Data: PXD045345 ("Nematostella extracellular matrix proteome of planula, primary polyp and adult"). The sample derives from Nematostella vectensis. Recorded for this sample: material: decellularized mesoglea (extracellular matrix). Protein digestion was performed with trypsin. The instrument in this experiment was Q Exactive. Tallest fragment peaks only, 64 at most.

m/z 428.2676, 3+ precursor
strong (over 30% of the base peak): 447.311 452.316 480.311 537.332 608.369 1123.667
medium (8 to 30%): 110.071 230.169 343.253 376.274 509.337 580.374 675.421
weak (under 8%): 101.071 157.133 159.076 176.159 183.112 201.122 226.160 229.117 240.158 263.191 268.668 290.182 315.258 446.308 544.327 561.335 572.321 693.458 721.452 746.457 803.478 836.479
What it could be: {"(+229.16)-LHGALDAK(+229.16)": "99%"}
Precursor error: -0.1 ppm | Matched intensity: 87% | Bond coverage: 7 of 7 | Protein's organism: Nematostella vectensis | Neutral mass: 1281.781 Da | Residues whose order the peaks leave open: none
Peak assignments: 537.332: b3; 480.311: b2; 608.369: b4; 447.311: y2; 452.316: a2; 580.374: a4; 376.274: y1; 509.337: a3; 230.169: tag ion; 343.253: b1; 110.071: immonium H; 675.421: y4; 836.479: b6; 315.258: a1; 229.117: internal LD; 544.327: y3-H2O; 721.452: b5; 693.458: a5; 201.122: internal LD-CO; 746.457: y5; 803.478: y6